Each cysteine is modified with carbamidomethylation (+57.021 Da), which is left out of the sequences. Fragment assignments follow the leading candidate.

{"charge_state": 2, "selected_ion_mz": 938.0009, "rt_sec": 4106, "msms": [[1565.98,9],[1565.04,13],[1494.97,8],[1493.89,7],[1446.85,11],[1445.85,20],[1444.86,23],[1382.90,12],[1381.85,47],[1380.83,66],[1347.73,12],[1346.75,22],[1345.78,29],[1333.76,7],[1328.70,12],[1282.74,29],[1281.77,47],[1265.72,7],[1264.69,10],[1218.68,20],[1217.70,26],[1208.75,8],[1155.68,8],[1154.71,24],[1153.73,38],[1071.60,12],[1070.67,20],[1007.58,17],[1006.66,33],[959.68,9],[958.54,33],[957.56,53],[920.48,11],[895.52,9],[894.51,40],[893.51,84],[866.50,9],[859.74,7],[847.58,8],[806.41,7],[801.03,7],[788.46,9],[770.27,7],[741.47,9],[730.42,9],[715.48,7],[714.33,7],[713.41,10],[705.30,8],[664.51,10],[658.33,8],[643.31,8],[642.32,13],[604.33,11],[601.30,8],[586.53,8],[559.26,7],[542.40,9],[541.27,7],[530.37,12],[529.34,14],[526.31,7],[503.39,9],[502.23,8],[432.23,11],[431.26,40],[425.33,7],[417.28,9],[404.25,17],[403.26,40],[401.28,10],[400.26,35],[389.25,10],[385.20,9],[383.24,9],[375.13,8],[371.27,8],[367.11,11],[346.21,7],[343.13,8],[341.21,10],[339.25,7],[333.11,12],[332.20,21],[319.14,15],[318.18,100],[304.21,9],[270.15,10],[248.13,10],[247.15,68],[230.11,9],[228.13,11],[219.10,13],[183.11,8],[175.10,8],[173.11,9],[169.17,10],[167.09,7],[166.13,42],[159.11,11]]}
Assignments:
175.10 y1
343.13 y3
400.26 y4
529.34 y5
642.32 y6
713.41 y7
957.56 y9
1070.67 y10
1217.70 y11
1345.78 y12
1444.86 y13
247.15 b2
318.18 b3
431.26 b4
530.37 b5
658.33 b6
228.13 y2-18
383.24 y4-17
788.46 b7-17
219.10 a2
403.26 a4
1328.70 y12-17 or b12-18
401.28 y4 M+1
432.23 b4 M+1
958.54 y9 M+1
1071.60 y10 M+1
1218.68 y11 M+1
1445.85 y13 M+1
Top candidate: VM(ox)AIVQFLPM(ox)ALEGPAR
Estimated confidence: confident
PTMs: oxidation on M2 and oxidation on M10
Chemical formula: C84H139N21O23S2
Calculated mass: 1873.9794 Da
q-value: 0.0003
Observed mass: 1873.987 Da

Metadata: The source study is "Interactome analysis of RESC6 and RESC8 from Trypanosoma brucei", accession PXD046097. The sample under study is from Trypanosoma brucei. Digest: trypsin. The measurements used Orbitrap Fusion Lumos as the mass spectrometer and HCD for fragmentation. Expect fragment mass errors of up to 0.5 m/z.